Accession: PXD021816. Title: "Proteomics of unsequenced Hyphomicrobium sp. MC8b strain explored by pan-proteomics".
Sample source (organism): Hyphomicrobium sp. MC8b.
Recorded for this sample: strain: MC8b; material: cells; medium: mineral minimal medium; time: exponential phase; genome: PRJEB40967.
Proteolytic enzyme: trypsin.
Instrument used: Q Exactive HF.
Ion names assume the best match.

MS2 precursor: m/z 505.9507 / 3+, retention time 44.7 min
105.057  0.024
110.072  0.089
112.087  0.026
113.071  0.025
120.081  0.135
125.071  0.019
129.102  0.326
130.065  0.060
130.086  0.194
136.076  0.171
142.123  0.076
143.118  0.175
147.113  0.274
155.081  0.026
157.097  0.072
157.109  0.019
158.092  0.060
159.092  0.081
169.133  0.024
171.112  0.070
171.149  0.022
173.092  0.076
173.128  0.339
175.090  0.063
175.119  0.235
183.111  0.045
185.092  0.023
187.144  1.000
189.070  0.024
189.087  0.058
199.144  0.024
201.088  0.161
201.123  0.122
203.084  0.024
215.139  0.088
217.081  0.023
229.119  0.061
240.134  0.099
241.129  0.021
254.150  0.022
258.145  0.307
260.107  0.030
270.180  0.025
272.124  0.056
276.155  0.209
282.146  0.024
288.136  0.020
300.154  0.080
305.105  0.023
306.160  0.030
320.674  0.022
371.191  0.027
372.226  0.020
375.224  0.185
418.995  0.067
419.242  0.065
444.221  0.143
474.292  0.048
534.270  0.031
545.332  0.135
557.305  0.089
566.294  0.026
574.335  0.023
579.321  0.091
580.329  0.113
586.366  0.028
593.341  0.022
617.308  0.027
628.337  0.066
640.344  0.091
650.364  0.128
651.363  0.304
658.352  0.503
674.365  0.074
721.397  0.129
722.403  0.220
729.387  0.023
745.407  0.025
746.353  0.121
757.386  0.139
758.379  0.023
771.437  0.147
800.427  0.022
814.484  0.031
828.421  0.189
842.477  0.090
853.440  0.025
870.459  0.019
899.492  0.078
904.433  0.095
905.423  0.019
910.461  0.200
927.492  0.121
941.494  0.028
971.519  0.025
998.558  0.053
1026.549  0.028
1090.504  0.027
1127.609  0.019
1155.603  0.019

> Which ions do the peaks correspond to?
147.113 [y1 +K], 276.155 [y2 +E], 375.224 [y3 +V], 474.292 [y4 +V], 545.332 [y5 +A], 674.365 [y6 +E], 745.407 [y7 +A], 651.363 [y12^2+], 215.139 [b2 +TL], 658.352 [b6], 771.437 [b7 +L], 842.477 [b8 +A], 971.519 [b9 +E], 129.102 [y1-18], 130.086 [y1-17], 258.145 [y2-18], 130.065 [y2-17^2+], 1026.549 [y10-18], 640.344 [b6-18], 320.674 [b6-18^2+], 187.144 [a2], 814.484 [a8], 270.180 [internal AVV], 272.124 [internal AEA], 300.154 [internal ADL], 371.191 [internal ADLA], 444.221 [internal TRAD], 112.087 [R-17 immonium]

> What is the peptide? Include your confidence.
TLTRADLAEAVVEK (99%)

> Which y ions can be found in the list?
y1, y2, y3, y4, y5, y6, y7 and y12.

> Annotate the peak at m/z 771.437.
m/z 771.437 is assigned as b7, that is, the first 7 residues (TLTRADL), charge 1+.

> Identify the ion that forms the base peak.
The ion a2 gives the peak at m/z 187.144; it corresponds to the first 2 residues (TL), charge 1+, minus CO.

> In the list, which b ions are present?
b2, b6, b7, b8 and b9.